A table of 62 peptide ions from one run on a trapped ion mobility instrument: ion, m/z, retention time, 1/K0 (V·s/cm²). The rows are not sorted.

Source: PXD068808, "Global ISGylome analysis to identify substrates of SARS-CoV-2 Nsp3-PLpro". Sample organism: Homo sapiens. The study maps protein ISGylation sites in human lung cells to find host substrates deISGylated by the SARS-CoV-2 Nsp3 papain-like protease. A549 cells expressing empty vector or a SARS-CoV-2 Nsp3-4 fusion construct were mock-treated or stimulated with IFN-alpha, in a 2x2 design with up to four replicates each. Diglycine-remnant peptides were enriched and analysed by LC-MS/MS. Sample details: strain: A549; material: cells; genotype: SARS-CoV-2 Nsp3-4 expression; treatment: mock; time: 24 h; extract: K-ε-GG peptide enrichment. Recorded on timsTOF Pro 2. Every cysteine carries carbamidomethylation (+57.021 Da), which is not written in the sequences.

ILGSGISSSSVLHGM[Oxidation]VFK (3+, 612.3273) RT 36.5 min; 1/K0 = 0.845
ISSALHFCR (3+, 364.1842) RT 26.5 min; 1/K0 = 0.725
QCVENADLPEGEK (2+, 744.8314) RT 23.8 min; 1/K0 = 0.947
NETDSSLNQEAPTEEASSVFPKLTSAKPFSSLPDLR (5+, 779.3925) RT 47.1 min; 1/K0 = 0.986
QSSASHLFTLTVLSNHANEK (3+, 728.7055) RT 35.6 min; 1/K0 = 0.925
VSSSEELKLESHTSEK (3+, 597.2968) RT 21.6 min; 1/K0 = 0.829
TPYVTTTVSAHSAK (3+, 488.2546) RT 23.0 min; 1/K0 = 0.783
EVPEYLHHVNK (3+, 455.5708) RT 22.6 min; 1/K0 = 0.717
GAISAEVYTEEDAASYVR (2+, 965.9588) RT 36.2 min; 1/K0 = 1.077
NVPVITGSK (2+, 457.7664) RT 24.5 min; 1/K0 = 0.755
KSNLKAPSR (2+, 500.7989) RT 13.0 min; 1/K0 = 0.788
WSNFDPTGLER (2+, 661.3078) RT 36.0 min; 1/K0 = 0.878
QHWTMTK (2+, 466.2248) RT 20.2 min; 1/K0 = 0.758
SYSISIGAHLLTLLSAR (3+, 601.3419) RT 50.1 min; 1/K0 = 0.855
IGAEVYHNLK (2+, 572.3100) RT 24.4 min; 1/K0 = 0.870
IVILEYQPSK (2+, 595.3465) RT 34.9 min; 1/K0 = 0.846
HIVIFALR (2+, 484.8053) RT 36.4 min; 1/K0 = 0.841
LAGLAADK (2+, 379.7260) RT 22.0 min; 1/K0 = 0.720
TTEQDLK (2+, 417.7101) RT 16.0 min; 1/K0 = 0.717
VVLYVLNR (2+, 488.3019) RT 36.3 min; 1/K0 = 0.791
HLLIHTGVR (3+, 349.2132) RT 21.9 min; 1/K0 = 0.714
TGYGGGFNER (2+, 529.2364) RT 23.0 min; 1/K0 = 0.797
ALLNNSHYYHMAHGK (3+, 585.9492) RT 22.9 min; 1/K0 = 0.813
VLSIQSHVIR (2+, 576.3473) RT 28.1 min; 1/K0 = 0.882
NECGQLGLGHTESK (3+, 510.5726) RT 21.5 min; 1/K0 = 0.791
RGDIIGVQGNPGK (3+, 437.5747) RT 22.9 min; 1/K0 = 0.733
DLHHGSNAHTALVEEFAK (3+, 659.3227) RT 27.9 min; 1/K0 = 0.820
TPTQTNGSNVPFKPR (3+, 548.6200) RT 24.0 min; 1/K0 = 0.812
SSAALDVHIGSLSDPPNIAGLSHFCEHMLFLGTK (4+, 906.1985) RT 47.1 min; 1/K0 = 0.928
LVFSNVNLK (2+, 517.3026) RT 35.1 min; 1/K0 = 0.812
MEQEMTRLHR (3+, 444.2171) RT 20.4 min; 1/K0 = 0.718
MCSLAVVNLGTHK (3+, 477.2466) RT 32.7 min; 1/K0 = 0.763
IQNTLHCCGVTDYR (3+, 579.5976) RT 24.9 min; 1/K0 = 0.772
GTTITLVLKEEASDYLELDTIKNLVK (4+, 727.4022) RT 50.0 min; 1/K0 = 0.922
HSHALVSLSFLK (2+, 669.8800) RT 35.6 min; 1/K0 = 0.936
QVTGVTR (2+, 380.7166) RT 16.4 min; 1/K0 = 0.706
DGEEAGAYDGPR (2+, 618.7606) RT 21.5 min; 1/K0 = 0.854
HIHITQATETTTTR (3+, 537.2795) RT 19.5 min; 1/K0 = 0.761
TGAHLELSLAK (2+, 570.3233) RT 29.7 min; 1/K0 = 0.841
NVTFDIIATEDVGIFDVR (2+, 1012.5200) RT 52.1 min; 1/K0 = 1.150
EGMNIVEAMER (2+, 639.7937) RT 37.8 min; 1/K0 = 0.871
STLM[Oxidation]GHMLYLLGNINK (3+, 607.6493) RT 42.0 min; 1/K0 = 0.812
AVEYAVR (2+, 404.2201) RT 26.0 min; 1/K0 = 0.716
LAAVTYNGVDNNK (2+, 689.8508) RT 26.0 min; 1/K0 = 0.924
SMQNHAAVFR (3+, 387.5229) RT 21.8 min; 1/K0 = 0.714
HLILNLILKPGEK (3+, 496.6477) RT 37.8 min; 1/K0 = 0.786
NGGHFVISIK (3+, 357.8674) RT 30.3 min; 1/K0 = 0.731
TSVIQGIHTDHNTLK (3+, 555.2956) RT 24.9 min; 1/K0 = 0.799
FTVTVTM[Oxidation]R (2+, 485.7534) RT 27.6 min; 1/K0 = 0.789
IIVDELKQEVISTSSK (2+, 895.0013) RT 36.5 min; 1/K0 = 1.090
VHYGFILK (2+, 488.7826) RT 32.2 min; 1/K0 = 0.806
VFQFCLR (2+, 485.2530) RT 38.4 min; 1/K0 = 0.794
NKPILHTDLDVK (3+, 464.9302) RT 25.3 min; 1/K0 = 0.776
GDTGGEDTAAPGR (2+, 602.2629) RT 15.7 min; 1/K0 = 0.815
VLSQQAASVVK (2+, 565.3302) RT 24.9 min; 1/K0 = 0.863
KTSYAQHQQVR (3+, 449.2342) RT 13.8 min; 1/K0 = 0.752
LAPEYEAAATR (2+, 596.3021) RT 24.9 min; 1/K0 = 0.842
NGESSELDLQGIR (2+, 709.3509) RT 32.3 min; 1/K0 = 0.919
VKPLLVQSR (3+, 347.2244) RT 26.1 min; 1/K0 = 0.713
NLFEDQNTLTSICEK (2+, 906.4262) RT 37.7 min; 1/K0 = 1.048
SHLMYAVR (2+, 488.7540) RT 24.0 min; 1/K0 = 0.800
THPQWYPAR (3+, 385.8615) RT 24.9 min; 1/K0 = 0.708